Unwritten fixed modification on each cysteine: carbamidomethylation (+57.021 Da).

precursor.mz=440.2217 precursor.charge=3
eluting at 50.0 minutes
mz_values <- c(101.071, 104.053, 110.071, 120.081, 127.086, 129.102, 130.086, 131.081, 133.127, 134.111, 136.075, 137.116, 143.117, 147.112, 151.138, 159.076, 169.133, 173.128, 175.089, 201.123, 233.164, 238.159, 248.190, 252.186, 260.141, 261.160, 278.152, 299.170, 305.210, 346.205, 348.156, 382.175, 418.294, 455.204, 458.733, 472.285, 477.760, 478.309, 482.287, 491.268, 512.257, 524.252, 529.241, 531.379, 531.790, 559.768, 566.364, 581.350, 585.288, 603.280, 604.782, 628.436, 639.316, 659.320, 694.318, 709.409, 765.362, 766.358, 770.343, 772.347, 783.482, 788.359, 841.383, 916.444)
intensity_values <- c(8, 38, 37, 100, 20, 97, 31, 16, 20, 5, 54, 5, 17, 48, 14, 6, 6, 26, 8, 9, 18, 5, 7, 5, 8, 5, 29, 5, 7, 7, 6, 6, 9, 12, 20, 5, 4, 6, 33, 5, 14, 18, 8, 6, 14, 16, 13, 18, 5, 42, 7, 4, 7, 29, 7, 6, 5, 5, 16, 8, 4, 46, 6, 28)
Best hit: LSAMKEFAYMK (confident, 99%)
Formula: C60H95N13O16S2
Calculated monoisotopic mass: 1317.6461 Da
Mass error: -2.2 ppm
Bonds covered: 9 of 10
Protein: Serine/threonine-protein kinase RIO2 (RIOK2, Q9BVS4)
Organism: Homo sapiens
Precursor neutral mass: 1317.643 Da
What each peak is: 120.081 = immonium F, 129.102 = y1-H2O, 136.075 = immonium Y, 147.112 = y1, 788.359 = y6, 603.280 = y10++, 104.053 = immonium M, 130.086 = y1-NH3, 659.320 = y5, 278.152 = y2, 916.444 = y7, 173.128 = a2, 458.733 = y7++, 524.252 = y8++, 559.768 = y9++, 770.343 = y6-H2O, 131.081 = int(SA-CO), 512.257 = y4, 201.123 = b2, 260.141 = y2-H2O, 159.076 = int(SA), 348.156 = int(EFA), 382.175 = int(FAY)

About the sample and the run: Species: Homo sapiens. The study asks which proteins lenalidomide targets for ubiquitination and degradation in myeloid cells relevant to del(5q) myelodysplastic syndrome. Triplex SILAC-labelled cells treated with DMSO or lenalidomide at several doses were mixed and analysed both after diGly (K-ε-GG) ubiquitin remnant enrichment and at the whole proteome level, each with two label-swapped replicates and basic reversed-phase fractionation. Conditions of this sample: extract: whole proteome; method: triplex SILAC (light/medium/heavy), basic reversed-phase fractionation, Q Exactive; silac mix: light lenalidomide 1 uM, medium lenalidomide 10 uM, heavy DMSO; fraction: 15. The enzyme used for digestion was trypsin. Fragmentation type: HCD.